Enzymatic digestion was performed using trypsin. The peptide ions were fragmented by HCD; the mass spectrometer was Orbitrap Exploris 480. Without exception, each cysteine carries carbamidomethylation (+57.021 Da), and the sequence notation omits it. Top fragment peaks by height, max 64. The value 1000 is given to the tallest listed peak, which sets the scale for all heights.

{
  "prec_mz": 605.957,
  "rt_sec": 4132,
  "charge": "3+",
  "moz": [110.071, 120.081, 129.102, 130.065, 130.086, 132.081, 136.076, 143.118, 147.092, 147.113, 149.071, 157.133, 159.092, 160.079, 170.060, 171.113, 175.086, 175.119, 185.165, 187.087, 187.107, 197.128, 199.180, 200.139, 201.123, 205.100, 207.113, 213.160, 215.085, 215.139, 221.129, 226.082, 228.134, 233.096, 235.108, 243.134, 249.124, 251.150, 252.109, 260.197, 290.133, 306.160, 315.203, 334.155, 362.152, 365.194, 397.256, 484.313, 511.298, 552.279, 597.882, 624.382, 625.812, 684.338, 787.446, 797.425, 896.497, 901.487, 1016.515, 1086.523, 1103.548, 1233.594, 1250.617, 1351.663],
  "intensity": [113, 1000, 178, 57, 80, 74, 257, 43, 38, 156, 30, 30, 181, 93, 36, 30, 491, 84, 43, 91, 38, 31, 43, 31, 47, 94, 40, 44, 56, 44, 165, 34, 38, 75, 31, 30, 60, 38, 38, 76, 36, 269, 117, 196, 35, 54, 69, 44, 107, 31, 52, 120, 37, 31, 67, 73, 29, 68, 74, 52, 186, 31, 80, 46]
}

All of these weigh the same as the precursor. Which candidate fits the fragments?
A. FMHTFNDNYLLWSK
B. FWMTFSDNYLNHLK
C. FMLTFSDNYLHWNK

B: FWMTFSDNYLNHLK. b and y ions matched: 1 for A, 14 for B and 1 for C.

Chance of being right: 0.99
Peaks accounted for:
ion	m/z
imm. H	110.071
imm. F	120.081
y1-H2O	129.102
y1-NH3	130.086
imm. Y	136.076
y1	147.113
imm. W	159.092
int(LN-CO)	200.139
int(MT-CO)	205.100
int(FS-CO)	207.113
int(MT-H2O)	215.085
int(TF-CO)	221.129
int(LN)	228.134
int(MT)	233.096
int(FS)	235.108
int(TF)	249.124
int(HL)	251.150
int(NH)	252.109
y2	260.197
a2	306.160
b2	334.155
int(LNH)	365.194
y3	397.256
y4	511.298
y9++	552.279
y5	624.382
y10++	625.812
y6	787.446
y7	901.487
y8	1016.515
y9-NH3	1086.523
y9	1103.548
y10-NH3	1233.594
y10	1250.617
y11	1351.663